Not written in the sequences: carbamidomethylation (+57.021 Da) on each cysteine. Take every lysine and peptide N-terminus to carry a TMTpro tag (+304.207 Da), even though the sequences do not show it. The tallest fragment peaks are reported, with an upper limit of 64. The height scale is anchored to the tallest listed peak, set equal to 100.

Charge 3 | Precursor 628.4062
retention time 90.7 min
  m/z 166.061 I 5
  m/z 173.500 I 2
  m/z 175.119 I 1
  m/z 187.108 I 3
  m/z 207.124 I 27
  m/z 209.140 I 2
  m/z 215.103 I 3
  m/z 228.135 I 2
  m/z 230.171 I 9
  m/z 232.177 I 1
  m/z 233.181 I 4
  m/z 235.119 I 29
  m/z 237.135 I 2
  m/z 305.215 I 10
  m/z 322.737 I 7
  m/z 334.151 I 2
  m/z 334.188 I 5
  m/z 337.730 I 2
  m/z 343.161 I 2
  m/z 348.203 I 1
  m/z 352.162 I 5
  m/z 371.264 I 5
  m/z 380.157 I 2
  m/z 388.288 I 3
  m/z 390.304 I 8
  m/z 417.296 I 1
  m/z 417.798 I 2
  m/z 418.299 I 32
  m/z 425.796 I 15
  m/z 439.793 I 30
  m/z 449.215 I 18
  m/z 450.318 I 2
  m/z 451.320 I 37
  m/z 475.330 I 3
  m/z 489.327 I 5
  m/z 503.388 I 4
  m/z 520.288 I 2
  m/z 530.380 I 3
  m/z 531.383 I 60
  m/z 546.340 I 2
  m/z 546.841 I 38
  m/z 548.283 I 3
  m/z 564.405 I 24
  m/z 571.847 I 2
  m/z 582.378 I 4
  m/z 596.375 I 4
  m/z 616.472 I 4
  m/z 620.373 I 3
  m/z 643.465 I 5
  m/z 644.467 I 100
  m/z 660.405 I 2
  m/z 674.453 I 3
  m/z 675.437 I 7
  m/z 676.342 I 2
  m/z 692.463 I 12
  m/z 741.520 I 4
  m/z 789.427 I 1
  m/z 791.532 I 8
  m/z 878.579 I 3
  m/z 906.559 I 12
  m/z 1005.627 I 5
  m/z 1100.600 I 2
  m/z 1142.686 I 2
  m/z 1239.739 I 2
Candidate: LILPHVDVQLK
Confidence: 99%
Also possible: none found
Mods: only the fixed ones; Elemental formula: C76[13C]14H153N17[15N]4O21; Monoisotopic mass: 1882.1901 Da; Cleavages seen: 10 of 10; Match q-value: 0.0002; Precursor neutral mass: 1882.197 Da; Order taken from the database: none
Marked peaks: internal-VD-28 = 187.108 | internal-PH-28 = 207.124 | internal-HV-28 = 209.140 | internal-VD = 215.103 | internal-VQ = 228.135 | internal-PH = 235.119 | internal-HV = 237.135 | intact tag = 305.215 | internal-PHV = 334.188 | internal-DVQ = 343.161 | internal-LPH = 348.203 | internal-HVD = 352.162 | a1 = 390.304 | b1 = 418.299 | b5^2 = 439.793 | internal-PHVD = 449.215 | y1 = 451.320 | b6^2 = 489.327 | a2 = 503.388 | b2 = 531.383 | b7^2 = 546.841 | internal-PHVDV = 548.283 | y2 = 564.405 | y7^2 = 571.847 | b8^2 = 596.375 | a3 = 616.472 | y8^2 = 620.373 | b3 = 644.467 | b9^2 = 660.405 | y3-18 = 674.453 | y3-17 = 675.437 | internal-PHVDVQ = 676.342 | y3 = 692.463 | b4 = 741.520 | y4 = 791.532 | b5 = 878.579 | y5 = 906.559 | y6 = 1005.627 | y7 = 1142.686 | y8 = 1239.739

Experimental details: Sample from Rattus norvegicus. The protease here was trypsin. Recorded with HCD fragmentation (instrument: Orbitrap Fusion).